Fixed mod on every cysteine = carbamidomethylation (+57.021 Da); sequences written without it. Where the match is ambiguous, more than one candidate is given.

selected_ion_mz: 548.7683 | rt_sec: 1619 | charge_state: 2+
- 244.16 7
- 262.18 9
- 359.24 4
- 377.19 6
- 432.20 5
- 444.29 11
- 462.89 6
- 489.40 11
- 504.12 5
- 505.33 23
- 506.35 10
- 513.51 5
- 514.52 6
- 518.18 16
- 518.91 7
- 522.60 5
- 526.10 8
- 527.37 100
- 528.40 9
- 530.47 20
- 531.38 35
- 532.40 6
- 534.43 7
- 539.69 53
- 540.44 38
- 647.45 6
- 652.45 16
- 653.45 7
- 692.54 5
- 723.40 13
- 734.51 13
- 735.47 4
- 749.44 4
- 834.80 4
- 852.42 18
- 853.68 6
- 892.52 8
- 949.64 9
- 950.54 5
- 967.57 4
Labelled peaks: {"539.69": "precursor-H2O++", "531.38": "b6-H2O", "734.51": "y6", "262.18": "y2 or b3", "949.64": "y9", "892.52": "y8", "647.45": "y5", "377.19": "y3", "532.40": "b6-H2O 13C", "950.54": "b9", "692.54": "a7", "432.20": "b5-H2O", "359.24": "y3-H2O", "735.47": "y6 13C"}
Suggested sequence: FGGTSVK[Carbamyl]DDK [probable]
Mods: carbamylation on K7; Calculated monoisotopic mass: 1095.5197 Da; Precursor mass error: +2.2 ppm; Explained intensity: 31%; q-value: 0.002; Species: Bacillus subtilis; Neutral mass: 1095.522 Da

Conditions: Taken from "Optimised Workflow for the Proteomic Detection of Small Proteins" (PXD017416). Sample species: Bacillus subtilis subsp. subtilis str. 168. Sample conditions: strain: 168 trp+; material: cells; extract: Lys-C digest; method: LTQ Orbitrap Elite, CID. The peptide ions were fragmented by CID. Fragment tolerance: 0.5 m/z.